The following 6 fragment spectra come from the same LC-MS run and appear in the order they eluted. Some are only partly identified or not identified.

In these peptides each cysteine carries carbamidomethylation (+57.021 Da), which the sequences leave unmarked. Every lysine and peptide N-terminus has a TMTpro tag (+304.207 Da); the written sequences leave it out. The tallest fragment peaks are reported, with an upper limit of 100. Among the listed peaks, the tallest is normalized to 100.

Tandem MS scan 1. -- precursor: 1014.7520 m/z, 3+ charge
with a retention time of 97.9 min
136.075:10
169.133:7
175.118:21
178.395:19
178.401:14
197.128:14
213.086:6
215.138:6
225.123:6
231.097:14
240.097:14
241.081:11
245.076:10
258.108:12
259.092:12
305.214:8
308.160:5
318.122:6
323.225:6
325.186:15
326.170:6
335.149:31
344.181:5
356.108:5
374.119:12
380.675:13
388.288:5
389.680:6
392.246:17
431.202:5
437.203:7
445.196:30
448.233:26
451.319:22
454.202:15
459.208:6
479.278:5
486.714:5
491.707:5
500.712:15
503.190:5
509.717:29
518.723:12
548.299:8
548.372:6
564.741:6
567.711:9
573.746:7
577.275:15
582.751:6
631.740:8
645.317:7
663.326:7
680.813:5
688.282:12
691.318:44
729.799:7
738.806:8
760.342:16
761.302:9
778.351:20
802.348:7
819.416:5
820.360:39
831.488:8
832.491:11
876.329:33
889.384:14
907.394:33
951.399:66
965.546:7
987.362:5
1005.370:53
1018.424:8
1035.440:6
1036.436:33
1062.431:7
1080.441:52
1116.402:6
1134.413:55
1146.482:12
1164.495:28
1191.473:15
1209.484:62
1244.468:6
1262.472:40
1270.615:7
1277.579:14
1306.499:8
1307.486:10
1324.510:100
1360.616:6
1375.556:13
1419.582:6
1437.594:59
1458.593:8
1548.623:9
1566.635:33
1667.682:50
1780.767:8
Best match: SSS[+79.9663]DDEEQLTELDEEMENEICR
P(correct): 90%
Alternative assignments: SS[+79.9663]SDDEEQLTELDEEMENEICR (prob. 10%)
Localization is not certain.
Precursor error: +0.5 ppm
Bond coverage: 20 of 21
Neutral mass: 3041.234 Da
Stretches of unproven order: S3-D4
Peak annotations (first sequence):
- y1, 175.12
- y2, 335.15
- y3, 448.23
- y4, 577.28
- y5, 691.32
- y6, 820.36
- y7, 951.40
- y8, 1080.44
- y9, 1209.48
- y10, 1324.51
- y11, 1437.59
- y12, 1566.64
- y13, 1667.68
- y14, 1780.77
- b1, 392.25
- b2, 479.28
- b4, 761.30
- b5, 876.33
- b6, 1005.37
- b7, 1134.41
- b8, 1262.47
- b9, 1375.56
- y2-NH3, 318.12
- y3-NH3, 431.20
- y6-H2O, 802.35
- y8-H2O, 1062.43
- y9-H2O, 1191.47
- y10-H2O, 1306.50
- y10-NH3, 1307.49
- y11-H2O, 1419.58
- y12-H2O, 1548.62
- b3-H3PO4, 548.30
- b4-H3PO4, 663.33
- b5-H3PO4, 778.35
- b6-H3PO4, 907.39
- b6-H2O, 987.36
- b7-H3PO4, 1036.44
- b7-H2O, 1116.40
- b8-H3PO4, 1164.50
- b8-H2O, 1244.47
- b9-H3PO4, 1277.58
- b10-H2O, 1458.59
- internal LT-H2O, 197.13
- internal TE-H2O, 213.09
- internal LT, 215.14
- internal TE, 231.10
- internal EQ-H2O, 240.10
- internal EE-H2O, 241.08
- internal DE, 245.08
- internal EQ, 258.11
- internal EE, 259.09
- internal LTE-H2O, 326.17
- internal LTE, 344.18
- internal DEE-H2O, 356.11
- internal DEE, 374.12
- internal TELD, 459.21
- intact tag, 305.21

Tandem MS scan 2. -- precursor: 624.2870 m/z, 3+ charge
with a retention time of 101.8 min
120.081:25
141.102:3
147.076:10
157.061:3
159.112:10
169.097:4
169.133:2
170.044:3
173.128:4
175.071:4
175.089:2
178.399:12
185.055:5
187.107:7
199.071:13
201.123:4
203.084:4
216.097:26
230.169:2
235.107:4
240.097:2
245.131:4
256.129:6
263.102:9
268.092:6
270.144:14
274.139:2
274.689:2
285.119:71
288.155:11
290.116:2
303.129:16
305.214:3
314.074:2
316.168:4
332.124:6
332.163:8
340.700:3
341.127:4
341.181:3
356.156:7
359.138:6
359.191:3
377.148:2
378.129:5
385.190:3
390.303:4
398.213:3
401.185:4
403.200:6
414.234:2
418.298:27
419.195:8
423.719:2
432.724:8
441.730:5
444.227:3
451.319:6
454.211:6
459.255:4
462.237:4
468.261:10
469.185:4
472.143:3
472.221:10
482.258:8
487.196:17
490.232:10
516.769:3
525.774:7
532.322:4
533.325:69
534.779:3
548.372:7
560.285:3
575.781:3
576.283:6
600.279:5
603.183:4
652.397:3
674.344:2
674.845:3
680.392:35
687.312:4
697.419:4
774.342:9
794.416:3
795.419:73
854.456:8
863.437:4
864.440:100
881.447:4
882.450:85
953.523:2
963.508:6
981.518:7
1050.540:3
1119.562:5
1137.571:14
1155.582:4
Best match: IDFDSVSSIMASS[+79.9663]Q
P(correct): 95%
Alternative assignments: n/a
Precursor error: -0.0 ppm
Bond coverage: 11 of 13
Neutral mass: 1869.839 Da
Stretches of unproven order: A11-S12
Peak annotations:
- y1, 147.08
- y2, 314.07
- y4, 472.14
- y5, 603.18
- b1, 418.30
- b2, 533.33
- b3, 680.39
- b4, 795.42
- b5, 882.45
- b6, 981.52
- b8, 1155.58
- y2-H3PO4, 216.10
- y3-H3PO4, 303.13
- b5-H2O, 864.44
- b6-H2O, 963.51
- b7-H2O, 1050.54
- b8-H2O, 1137.57
- a1, 390.30
- a3, 652.40
- a5, 854.46
- a6, 953.52
- internal SS-H2O, 157.06
- internal SV-CO, 159.11
- internal SV-H2O, 169.10
- internal SI-CO, 173.13
- internal SS, 175.07
- internal MA-CO, 175.09
- internal SV, 187.11
- internal SI, 201.12
- internal MA, 203.08
- internal DF-CO, 235.11
- internal IM, 245.13
- internal SVS-H2O, 256.13
- internal DF, 263.10
- internal SSI-H2O, 270.14
- internal SVS, 274.14
- internal SSI, 288.16
- internal MAS, 290.12
- internal IMA, 316.17
- internal SIM, 332.16
- internal DFD, 378.13
- internal SIMA, 403.20
- internal SSIM, 419.20
- imm F, 120.08
- intact tag, 305.21

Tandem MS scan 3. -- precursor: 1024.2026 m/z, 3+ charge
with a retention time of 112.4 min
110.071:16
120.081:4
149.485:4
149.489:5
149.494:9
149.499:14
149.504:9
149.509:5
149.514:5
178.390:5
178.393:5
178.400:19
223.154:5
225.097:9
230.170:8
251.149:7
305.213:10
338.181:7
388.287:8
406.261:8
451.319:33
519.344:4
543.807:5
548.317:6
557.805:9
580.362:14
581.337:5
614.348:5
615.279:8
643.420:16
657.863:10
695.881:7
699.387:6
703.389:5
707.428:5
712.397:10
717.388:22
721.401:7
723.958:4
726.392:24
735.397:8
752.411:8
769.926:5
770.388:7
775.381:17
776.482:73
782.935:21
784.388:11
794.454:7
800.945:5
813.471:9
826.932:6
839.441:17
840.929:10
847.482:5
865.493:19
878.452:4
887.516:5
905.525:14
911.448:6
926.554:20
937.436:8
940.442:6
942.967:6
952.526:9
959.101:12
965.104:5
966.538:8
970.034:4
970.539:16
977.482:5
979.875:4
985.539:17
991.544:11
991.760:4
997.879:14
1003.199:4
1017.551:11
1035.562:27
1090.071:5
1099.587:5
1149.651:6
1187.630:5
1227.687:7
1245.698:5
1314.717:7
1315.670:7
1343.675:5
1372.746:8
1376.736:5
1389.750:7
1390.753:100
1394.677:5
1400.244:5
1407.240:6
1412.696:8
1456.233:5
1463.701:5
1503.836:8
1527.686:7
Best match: TLTSSATS[+79.9663]PISHLPGSLMEPVEK
P(correct): 98%
Alternative assignments: n/a
Precursor error: -3.1 ppm
Bond coverage: 14 of 22
Neutral mass: 3069.586 Da
Stretches of unproven order: T3-S4, S8-I10, S11-H12, P14-S16, L17-M18, P20-V21
Peak annotations:
- y1, 451.32
- y2, 580.36
- y4, 776.48
- y5, 905.53
- y7, 1149.65
- y10, 1390.75
- y10++, 695.88
- y11, 1503.84
- b1, 406.26
- b2, 519.34
- b4, 707.43
- b5, 794.45
- b6, 865.49
- b7, 966.54
- b10, 1343.68
- b12++, 784.39
- b13++, 840.93
- y5-H2O, 887.52
- y10-H2O, 1372.75
- b6-H2O, 847.48
- b8-H3PO4, 1035.56
- b10-H3PO4, 1245.70
- b11-H2O, 1412.70
- b12-H3PO4++, 735.40
- b12-H2O++, 775.38
- precursor-H3PO4+++, 991.54
- internal HL-CO, 223.15
- internal SH, 225.10
- internal HL, 251.15
- internal ISH, 338.18
- internal PISHL, 548.32
- internal PGSLME, 615.28
- imm H, 110.07
- intact tag, 305.21

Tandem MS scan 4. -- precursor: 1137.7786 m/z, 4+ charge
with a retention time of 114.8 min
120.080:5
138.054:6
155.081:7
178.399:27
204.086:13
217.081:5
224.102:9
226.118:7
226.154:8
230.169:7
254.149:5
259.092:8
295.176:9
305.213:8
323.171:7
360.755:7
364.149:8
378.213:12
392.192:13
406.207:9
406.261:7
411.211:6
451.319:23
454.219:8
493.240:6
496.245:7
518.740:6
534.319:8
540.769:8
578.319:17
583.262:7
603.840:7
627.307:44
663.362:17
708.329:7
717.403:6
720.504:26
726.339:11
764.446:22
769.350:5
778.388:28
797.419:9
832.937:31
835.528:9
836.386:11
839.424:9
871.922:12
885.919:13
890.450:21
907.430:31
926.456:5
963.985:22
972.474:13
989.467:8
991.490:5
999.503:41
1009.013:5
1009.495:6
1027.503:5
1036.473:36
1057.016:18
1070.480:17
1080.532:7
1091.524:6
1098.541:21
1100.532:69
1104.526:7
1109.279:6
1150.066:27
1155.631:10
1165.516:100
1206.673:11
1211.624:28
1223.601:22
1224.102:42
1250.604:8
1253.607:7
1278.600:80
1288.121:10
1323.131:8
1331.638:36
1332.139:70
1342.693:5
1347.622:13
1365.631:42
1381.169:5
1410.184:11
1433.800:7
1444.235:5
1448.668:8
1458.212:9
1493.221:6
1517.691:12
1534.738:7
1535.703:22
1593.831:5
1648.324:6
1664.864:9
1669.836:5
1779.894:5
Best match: TQEDEEEISTS[+79.9663]PGVSEFVSDAFDACNLNQEDLRK
P(correct): 90%
Alternative assignments: n/a
Precursor error: +0.7 ppm
Bond coverage: 27 of 33
Neutral mass: 4547.085 Da
Stretches of unproven order: T10-S11, P12-G13, N26-L27, N28-E30, L32-R33
Peak annotations:
- y1, 451.32
- y3, 720.50
- y3++, 360.76
- y4, 835.53
- y7, 1206.67
- y7++, 603.84
- y9, 1433.80
- y9++, 717.40
- y10, 1593.83
- y10++, 797.42
- y11, 1664.86
- y11++, 832.94
- y12, 1779.89
- y12++, 890.45
- y13++, 963.99
- y14++, 999.50
- y15++, 1057.02
- y16++, 1100.53
- y17++, 1150.07
- y18++, 1223.60
- y19++, 1288.12
- y20++, 1331.64
- y21++, 1381.17
- y23++, 1458.21
- y23+++, 972.47
- b1, 406.26
- b2, 534.32
- b3, 663.36
- b4, 778.39
- b5, 907.43
- b6, 1036.47
- b7, 1165.52
- b8, 1278.60
- b9, 1365.63
- y16-H2O++, 1091.52
- y20-NH3++, 1323.13
- b9-H2O, 1347.62
- b10-H2O, 1448.67
- b11-H3PO4, 1535.70
- a8, 1250.60
- internal PG, 155.08
- internal SE, 217.08
- internal PGV, 254.15
- internal EE, 259.09
- internal SEF, 364.15
- imm F, 120.08
- intact tag, 305.21
- y18++ iso1, 1224.10
- y20++ iso1, 1332.14

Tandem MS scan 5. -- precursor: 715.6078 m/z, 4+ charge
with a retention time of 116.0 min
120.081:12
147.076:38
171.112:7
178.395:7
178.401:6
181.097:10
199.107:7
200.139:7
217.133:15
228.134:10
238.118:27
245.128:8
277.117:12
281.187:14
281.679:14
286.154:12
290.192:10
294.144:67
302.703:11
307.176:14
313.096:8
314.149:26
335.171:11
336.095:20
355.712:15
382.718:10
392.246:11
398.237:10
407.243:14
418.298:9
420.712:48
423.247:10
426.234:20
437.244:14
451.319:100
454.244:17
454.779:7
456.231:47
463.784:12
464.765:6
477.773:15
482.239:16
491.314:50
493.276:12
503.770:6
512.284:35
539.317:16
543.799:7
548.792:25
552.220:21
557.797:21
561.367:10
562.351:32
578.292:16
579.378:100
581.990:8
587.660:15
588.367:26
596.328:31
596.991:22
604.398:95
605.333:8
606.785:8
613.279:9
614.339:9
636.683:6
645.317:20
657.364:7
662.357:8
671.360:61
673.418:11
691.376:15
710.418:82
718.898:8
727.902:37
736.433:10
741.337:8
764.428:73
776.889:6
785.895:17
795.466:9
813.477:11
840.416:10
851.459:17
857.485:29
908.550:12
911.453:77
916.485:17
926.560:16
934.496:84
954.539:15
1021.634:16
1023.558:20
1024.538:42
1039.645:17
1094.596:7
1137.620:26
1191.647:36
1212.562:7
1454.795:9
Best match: SVLCST[+79.9663]PTINIPAS[+79.9663]PFMQK
P(correct): 95%
Alternative assignments: n/a
Precursor error: +0.4 ppm
Bond coverage: 11 of 18
Neutral mass: 2858.402 Da
Stretches of unproven order: T6-I11, P12-S14
Peak annotations:
- y1, 451.32
- y2, 579.38
- y2++, 290.19
- y3, 710.42
- y3++, 355.71
- y4, 857.49
- y5, 954.54
- y5++, 477.77
- y8++, 645.32
- b1, 392.25
- b2, 491.31
- b3, 604.40
- b4, 764.43
- b5, 851.46
- y2-H2O, 561.37
- y2-NH3, 562.35
- y2-NH3++, 281.68
- y6-H3PO4, 1023.56
- y6-H3PO4++, 512.28
- y7-H3PO4, 1094.60
- y8-H3PO4, 1191.65
- y8-H3PO4++, 596.33
- b6-H3PO4, 934.50
- b8-H2O, 1212.56
- a4, 736.43
- internal PT-CO, 171.11
- internal PT-H2O, 181.10
- internal PT, 199.11
- internal IN-CO, 200.14
- internal PF-CO, 217.13
- internal IN, 228.13
- internal PF, 245.13
- internal PAS[+79.9663], 336.10
- internal PTIN, 426.23
- internal PTINI, 539.32
- imm F, 120.08

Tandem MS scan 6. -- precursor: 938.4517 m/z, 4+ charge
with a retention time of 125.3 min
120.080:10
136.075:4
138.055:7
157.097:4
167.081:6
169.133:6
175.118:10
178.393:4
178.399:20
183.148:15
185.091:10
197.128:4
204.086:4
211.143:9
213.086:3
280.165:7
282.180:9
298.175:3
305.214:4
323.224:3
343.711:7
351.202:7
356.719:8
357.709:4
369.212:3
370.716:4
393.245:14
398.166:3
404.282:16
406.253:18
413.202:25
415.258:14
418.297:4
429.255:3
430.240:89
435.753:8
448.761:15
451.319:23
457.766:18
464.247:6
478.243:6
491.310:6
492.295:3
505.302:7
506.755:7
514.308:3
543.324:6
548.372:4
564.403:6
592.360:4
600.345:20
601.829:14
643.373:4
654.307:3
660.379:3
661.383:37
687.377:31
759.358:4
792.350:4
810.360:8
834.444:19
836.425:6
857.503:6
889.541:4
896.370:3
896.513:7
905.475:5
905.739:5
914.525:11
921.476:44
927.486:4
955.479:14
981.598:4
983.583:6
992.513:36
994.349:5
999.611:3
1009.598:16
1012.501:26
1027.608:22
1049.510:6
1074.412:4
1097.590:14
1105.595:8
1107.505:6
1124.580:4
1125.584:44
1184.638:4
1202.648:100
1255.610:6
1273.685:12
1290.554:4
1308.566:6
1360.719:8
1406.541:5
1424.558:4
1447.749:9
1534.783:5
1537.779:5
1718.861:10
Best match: VSTS[+79.9663]PVGLPSIDPSGSS[+79.9663]PSSSSAPLASFSGIPGTR
P(correct): 65%
Alternative assignments: VSTS[+79.9663]PVGLPSIDPSGS[+79.9663]SPSSSSAPLASFSGIPGTR (prob. 15%); VSTS[+79.9663]PVGLPSIDPS[+79.9663]GSSPSSSSAPLASFSGIPGTR (prob. 15%)
Localization is not certain.
Neutral mass: 3749.778 Da
Peak annotations (first sequence):
- y1, 175.12
- y4, 430.24
- y5, 543.32
- y6, 600.35
- y7, 687.38
- y8, 834.44
- y9, 921.48
- y10, 992.51
- y11, 1105.60
- y12, 1202.65
- y12++, 601.83
- y13, 1273.69
- y14, 1360.72
- y15, 1447.75
- y16, 1534.78
- y18, 1718.86
- y23++, 1107.51
- b1, 404.28
- b2, 491.31
- b3, 592.36
- b4, 759.36
- b6, 955.48
- b7, 1012.50
- b8, 1125.58
- b12, 1537.78
- y12-H2O, 1184.64
- b4-H3PO4, 661.38
- b6-H3PO4, 857.50
- b7-H3PO4, 914.53
- b8-H3PO4, 1027.61
- a6, 927.49
- a8, 1097.59
- internal VG, 157.10
- internal PS-H2O, 167.08
- internal PV-CO, 169.13
- internal LP-CO, 183.15
- internal PS, 185.09
- internal PV, 197.13
- internal LP, 211.14
- internal DP, 213.09
- internal LPS-H2O, 280.17
- internal APL, 282.18
- internal LPS, 298.18
- internal SAPL, 369.21
- internal PSID, 413.20
- imm F, 120.08
- intact tag, 305.21

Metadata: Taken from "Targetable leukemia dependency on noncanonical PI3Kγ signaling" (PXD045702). Sample: Homo sapiens. Recorded for this sample: extract: phosphopeptide enrichment (Fe-NTA). Cleaved with trypsin. Mass spectrometer Orbitrap Fusion Lumos, fragmentation HCD.